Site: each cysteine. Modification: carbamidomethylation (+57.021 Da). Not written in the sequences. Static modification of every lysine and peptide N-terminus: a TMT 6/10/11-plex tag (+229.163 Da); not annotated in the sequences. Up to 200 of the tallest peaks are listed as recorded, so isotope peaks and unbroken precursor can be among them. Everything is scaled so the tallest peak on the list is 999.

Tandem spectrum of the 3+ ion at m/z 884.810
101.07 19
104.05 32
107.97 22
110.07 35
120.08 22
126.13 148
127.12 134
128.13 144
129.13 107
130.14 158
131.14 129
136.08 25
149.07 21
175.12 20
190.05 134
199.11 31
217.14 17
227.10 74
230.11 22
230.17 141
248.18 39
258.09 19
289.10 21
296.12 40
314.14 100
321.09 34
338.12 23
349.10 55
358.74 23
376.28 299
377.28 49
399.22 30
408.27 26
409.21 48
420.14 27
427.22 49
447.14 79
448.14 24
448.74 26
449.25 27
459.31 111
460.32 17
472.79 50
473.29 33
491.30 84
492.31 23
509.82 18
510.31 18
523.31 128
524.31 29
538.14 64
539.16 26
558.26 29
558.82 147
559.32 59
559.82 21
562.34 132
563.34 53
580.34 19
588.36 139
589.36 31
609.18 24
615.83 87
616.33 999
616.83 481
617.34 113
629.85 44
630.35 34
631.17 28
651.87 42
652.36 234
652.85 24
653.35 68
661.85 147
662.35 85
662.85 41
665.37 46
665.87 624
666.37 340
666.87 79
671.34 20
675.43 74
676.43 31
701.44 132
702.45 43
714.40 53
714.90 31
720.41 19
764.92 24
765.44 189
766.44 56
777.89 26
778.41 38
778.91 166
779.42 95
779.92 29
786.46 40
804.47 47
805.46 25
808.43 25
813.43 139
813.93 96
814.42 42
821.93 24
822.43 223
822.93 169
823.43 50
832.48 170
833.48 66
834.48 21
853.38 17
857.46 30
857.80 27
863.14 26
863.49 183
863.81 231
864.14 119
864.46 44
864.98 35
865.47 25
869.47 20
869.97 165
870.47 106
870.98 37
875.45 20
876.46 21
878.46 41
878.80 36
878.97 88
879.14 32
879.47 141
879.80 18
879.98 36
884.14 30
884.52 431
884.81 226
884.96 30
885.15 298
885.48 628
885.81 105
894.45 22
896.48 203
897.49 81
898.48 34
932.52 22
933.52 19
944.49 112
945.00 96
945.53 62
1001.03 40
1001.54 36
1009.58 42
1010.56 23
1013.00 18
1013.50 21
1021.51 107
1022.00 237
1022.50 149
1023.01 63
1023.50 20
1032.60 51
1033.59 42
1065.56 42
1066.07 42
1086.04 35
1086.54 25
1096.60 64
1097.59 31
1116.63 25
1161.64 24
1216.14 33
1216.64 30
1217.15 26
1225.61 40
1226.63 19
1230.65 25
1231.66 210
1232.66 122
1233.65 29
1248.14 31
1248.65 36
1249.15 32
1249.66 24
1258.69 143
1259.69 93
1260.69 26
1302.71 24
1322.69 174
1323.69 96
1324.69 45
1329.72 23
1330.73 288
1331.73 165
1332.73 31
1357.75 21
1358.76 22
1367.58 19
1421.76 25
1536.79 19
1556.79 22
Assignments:
Imm-M	104.05
reporter ion	126.13
reporter ion	127.12
reporter ion	128.13
reporter ion	129.13
reporter ion	130.14
reporter ion	131.14
internal-PE-CO	199.11
internal-PE	227.10
whole tag	230.17
internal-PES-H2O	296.12
internal-PES	314.14
b2^2	358.74
y1	376.28
y1 13C	377.28
b3^2	408.27
internal-PESI	427.22
y5^2	448.74
y5^2 13C	449.25
y2-CH4SO	459.31
y2-CH4SO 13C	460.32
b4^2	472.79
b4^2 13C	473.29
y2	523.31
y2 13C	524.31
internal-PESIM	558.26
b6^2	558.82
b6^2 13C	559.32
b6^2 13C2	559.82
y3-CH4SO	588.36
y3-CH4SO 13C	589.36
b7^2	616.33
b7^2 13C	616.83
b7^2 13C2	617.34
y9-CH4SO^2	629.85
y9-CH4SO^2 13C	630.35
y3	652.36
y3 13C	653.35
y9^2	661.85
y9^2 13C	662.35
y9^2 13C2	662.85
b8^2	665.87
b8^2 13C	666.37
b8^2 13C2	666.87
internal-PESIML	671.34
y4-CH4SO	701.44
y4-CH4SO 13C	702.45
b9^2	714.40
b9^2 13C	714.90
y4	765.44
y4 13C	766.44
b10^2	778.91
b10^2 13C	779.42
b10^2 13C2	779.92
b11-H2O^2	813.43
b11-H2O^2 13C	813.93
b11-H2O^2 13C2	814.42
b11^2	822.43
b11^2 13C	822.93
b11^2 13C2	823.43
y5-CH4SO	832.48
y5-CH4SO 13C	833.48
b12-H2O^2	869.97
b12-H2O^2 13C	870.47
y5-H2O	878.46
b12^2	878.97
b12^2 13C	879.47
b12^2 13C2	879.98
precursor^3	884.81
precursor^3 13C	885.15
precursor^3 13C2	885.48
precursor^3 13C3	885.81
y5	896.48
y5 13C	897.49
b13^2	944.49
b13^2 13C	945.00
b14^2	1001.03
y7-CH4SO	1032.60
b15^2	1065.56
b15^2 13C	1066.07
y7	1096.60
b6	1116.63
y8-CH4SO	1161.64
b7	1231.66
b7 13C	1232.66
y9-CH4SO	1258.69
y9-CH4SO 13C	1259.69
y9-CH4SO 13C2	1260.69
y9	1322.69
y9 13C	1323.69
y9 13C2	1324.69
b8	1330.73
b8 13C	1331.73
b8 13C2	1332.73
y10	1421.76
y11	1536.79
Candidates, best first: {"KEVEGDDVPESIMLEM[+15.9949]K": "99%"}
PTMs: oxidation on M16 | Molecular formula: C106[13C]12H197N22[15N]3O38S2 | Bond coverage: 14 of 16 | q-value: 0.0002 | Measured neutral mass: 2651.408 Da | Order not fixed by the main ion series: K1-E2, G5-D6

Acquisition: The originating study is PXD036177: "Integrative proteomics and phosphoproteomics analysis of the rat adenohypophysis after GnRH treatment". Sample source (organism): Rattus norvegicus. Sample details: material: adenohypophysis; multiplexed conditions: negative control and GnRH (gonadorelin) treated. Cleaved with trypsin. Recorded with HCD fragmentation (instrument: Q Exactive HF).